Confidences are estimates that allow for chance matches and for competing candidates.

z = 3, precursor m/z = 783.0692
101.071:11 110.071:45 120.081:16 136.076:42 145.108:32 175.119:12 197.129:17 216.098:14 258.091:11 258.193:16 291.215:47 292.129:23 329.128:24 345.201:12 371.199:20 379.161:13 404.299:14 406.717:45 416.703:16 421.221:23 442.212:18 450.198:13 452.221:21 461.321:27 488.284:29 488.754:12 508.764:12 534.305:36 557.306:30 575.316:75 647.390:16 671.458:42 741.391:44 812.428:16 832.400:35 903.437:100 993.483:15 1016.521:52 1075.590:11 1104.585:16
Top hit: [iTRAQ4plex]-FELLGC[Carbamidomethyl]ELHGC[Carbamidomethyl]SEPLGLK[iTRAQ4plex] (near certain)
Modified residues: an iTRAQ 4-plex tag on the N-terminus, carbamidomethylation on C6, carbamidomethylation on C11 and an iTRAQ 4-plex tag on K18
Matched intensity: 31%
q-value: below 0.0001
Precursor neutral mass: 2346.186 Da
Order not shown by the fragments: F1-E2, G5-E7, L8-H9, G10-E13, P14-L15
Fragment ions:
m/z 291.215: y1
m/z 404.299: y2
m/z 461.321: y3
m/z 671.458: y5
m/z 1104.585: y9
m/z 421.221: b2
m/z 534.305: b3
m/z 647.390: b4
m/z 993.483: b7
m/z 110.071: imm(H)
m/z 120.081: imm(F)
m/z 145.108: cleaved tag

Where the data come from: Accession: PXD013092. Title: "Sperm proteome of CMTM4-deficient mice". Taxon: Mus musculus. Recorded for this sample: material: sperm; itraq mix: Cmtm4 knockout and wild type. Digested with trypsin. Spectrometer: Q Exactive.